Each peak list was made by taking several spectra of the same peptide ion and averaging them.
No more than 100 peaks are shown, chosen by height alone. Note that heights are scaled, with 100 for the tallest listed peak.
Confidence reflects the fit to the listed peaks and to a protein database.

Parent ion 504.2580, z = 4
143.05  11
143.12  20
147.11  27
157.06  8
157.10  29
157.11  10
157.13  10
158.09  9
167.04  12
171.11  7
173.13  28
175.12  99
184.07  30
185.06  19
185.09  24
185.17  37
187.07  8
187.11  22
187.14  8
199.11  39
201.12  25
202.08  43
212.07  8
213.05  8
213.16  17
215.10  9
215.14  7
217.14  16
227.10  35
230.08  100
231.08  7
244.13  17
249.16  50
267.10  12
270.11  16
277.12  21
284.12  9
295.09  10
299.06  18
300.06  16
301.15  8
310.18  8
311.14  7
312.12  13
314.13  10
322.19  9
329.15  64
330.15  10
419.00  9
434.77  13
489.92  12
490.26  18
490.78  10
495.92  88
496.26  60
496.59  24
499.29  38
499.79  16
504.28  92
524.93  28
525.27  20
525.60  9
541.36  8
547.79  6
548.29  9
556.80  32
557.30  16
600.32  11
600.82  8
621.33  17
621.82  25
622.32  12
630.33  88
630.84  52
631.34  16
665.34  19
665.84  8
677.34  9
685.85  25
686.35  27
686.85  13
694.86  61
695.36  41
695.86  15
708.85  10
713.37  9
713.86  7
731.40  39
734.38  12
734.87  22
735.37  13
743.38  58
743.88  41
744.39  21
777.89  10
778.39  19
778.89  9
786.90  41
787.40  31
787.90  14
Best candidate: NDVISPEFDENGRPLRR
ID confidence: 99%
Theoretical neutral mass: 2013.0028 Da
Protein: tRNA (guanine-N(7)-)-methyltransferase (trmB, P0A8I5)
Taxon: Escherichia coli
Order not fixed by the main ion series: N1-D2, N11-R13, P14-R16
Ions assigned: 157.10 is int. SP-CO; 157.11 is y1-H2O; 158.09 is y1-NH3; 173.13 is int. IS-CO; 175.12 is y1; 185.09 is int. SP; 185.17 is int. VI-CO; 187.11 is int. DV-CO; 199.11 is int. PE-CO; 201.12 is int. IS; 202.08 is a2; 212.07 is b2-H2O; 213.05 is b2-NH3; 213.16 is int. VI; 215.10 is int. DV; 227.10 is int. PE; 230.08 is b2; 231.08 is b2 isotope; 277.12 is int. EF; 301.15 is a3; 311.14 is b3-H2O; 312.12 is b3-NH3; 314.13 is int. SPE; 329.15 is b3; 330.15 is b3 isotope; 434.77 is y7^2; 490.78 is y8-NH3^2; 495.92 is y12^3; 496.26 is y12^3 isotope; 496.59 is y12^3 2nd isotope; 499.29 is y8^2; 499.79 is y8^2 isotope; 524.93 is y13^3; 525.27 is y13^3 isotope; 525.60 is y13^3 2nd isotope; 541.36 is y4; 547.79 is y9-H2O^2; 548.29 is y9-NH3^2; 556.80 is y9^2; 557.30 is y9^2 isotope; 621.33 is y10-H2O^2; 621.82 is y10-NH3^2; 622.32 is y10-NH3^2 isotope; 630.33 is y10^2; 630.84 is y10^2 isotope; 631.34 is y10^2 2nd isotope; 685.85 is y11-H2O^2; 686.35 is y11-NH3^2; 686.85 is y11-NH3^2 isotope; 694.86 is y11^2; 695.36 is y11^2 isotope; 695.86 is y11^2 2nd isotope; 734.38 is y12-H2O^2; 734.87 is y12-NH3^2; 735.37 is y12-NH3^2 isotope; 743.38 is y12^2; 743.88 is y12^2 isotope; 744.39 is y12^2 2nd isotope; 777.89 is y13-H2O^2; 778.39 is y13-NH3^2; 778.89 is y13-NH3^2 isotope; 786.90 is y13^2; 787.40 is y13^2 isotope; 787.90 is y13^2 2nd isotope

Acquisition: Derived from Escherichia coli. The technique used to fragment the peptides was HCD.